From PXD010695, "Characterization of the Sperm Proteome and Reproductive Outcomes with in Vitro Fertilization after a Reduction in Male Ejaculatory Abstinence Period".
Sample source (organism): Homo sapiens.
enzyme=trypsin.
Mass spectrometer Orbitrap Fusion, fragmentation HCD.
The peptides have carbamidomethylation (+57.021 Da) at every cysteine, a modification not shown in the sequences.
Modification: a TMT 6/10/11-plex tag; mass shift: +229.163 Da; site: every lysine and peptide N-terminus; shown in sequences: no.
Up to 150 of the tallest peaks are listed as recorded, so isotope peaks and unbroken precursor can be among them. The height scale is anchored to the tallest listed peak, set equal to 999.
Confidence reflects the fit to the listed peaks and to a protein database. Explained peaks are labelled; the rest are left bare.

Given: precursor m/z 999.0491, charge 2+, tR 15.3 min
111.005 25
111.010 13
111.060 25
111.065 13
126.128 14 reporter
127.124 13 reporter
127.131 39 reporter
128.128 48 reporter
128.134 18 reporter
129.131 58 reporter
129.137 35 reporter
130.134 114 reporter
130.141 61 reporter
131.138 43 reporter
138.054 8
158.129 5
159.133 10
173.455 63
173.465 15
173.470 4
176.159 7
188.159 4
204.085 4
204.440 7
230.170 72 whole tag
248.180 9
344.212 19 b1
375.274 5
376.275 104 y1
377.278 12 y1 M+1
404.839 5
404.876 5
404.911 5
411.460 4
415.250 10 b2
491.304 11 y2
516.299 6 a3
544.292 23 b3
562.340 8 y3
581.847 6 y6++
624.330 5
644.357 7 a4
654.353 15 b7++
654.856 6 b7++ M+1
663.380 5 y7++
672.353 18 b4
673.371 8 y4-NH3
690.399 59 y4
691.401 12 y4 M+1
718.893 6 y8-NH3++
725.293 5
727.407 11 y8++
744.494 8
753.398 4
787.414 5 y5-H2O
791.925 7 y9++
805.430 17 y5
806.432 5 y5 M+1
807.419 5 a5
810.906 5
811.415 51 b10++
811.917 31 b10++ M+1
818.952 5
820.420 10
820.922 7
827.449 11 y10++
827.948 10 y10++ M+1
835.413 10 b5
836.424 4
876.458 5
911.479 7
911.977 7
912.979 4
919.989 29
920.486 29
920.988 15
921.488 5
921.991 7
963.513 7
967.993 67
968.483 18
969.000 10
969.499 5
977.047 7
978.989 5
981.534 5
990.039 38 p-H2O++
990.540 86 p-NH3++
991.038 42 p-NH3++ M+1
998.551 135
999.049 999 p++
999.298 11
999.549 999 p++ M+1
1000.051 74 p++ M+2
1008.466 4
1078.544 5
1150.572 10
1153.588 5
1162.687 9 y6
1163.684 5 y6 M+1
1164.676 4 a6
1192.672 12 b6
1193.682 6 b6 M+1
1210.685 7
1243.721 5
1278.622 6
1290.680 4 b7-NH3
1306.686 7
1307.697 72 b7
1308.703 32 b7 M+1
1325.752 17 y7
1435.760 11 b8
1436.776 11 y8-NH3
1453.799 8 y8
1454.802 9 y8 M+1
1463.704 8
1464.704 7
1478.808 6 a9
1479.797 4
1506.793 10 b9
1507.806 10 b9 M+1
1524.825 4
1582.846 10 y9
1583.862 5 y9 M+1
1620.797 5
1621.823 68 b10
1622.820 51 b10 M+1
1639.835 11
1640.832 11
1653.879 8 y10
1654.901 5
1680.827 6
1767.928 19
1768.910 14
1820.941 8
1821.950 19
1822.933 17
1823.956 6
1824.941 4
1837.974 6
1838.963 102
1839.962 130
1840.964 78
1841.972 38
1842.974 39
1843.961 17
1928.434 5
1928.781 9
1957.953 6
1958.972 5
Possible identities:
- NAEQYKDQADK (almost certain)
Modifications: only the fixed ones; Molecular formula: C78[13C]12H144N19[15N]3O28; Calculated monoisotopic mass: 1996.0834 Da; Species: Homo sapiens; Neutral mass: 1996.084 Da